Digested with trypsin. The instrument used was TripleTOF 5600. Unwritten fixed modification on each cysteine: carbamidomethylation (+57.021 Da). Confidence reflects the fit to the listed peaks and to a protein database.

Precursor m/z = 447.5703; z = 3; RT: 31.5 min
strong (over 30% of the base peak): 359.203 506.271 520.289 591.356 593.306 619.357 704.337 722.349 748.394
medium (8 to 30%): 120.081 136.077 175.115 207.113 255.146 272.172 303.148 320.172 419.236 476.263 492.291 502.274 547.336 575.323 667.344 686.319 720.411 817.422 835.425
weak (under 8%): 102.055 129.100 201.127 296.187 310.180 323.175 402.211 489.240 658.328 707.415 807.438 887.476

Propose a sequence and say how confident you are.
YRVTVESFSPR (confidence 99%)

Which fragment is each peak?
{"102.055": "immonium E", "120.081": "immonium F", "136.077": "immonium Y", "255.146": "y2-NH3", "272.172": "y2", "303.148": "b2-NH3", "310.180": "b5++", "320.172": "b2", "359.203": "y3", "402.211": "b3-NH3", "419.236": "b3", "489.240": "y4-NH3", "492.291": "a4", "502.274": "b4-H2O", "506.271": "y4", "520.289": "b4", "591.356": "a5", "593.306": "y5", "619.357": "b5", "704.337": "y6-H2O", "722.349": "y6", "748.394": "b6", "807.438": "a7", "817.422": "b7-H2O", "835.425": "b7"}

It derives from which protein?
Protein-glutamine gamma-glutamyltransferase K (LOC109061201, A0A8C1Y529), residues 192 to 202.

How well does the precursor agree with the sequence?
Calculated m/z 447.5701 implies an error of +0.5 ppm.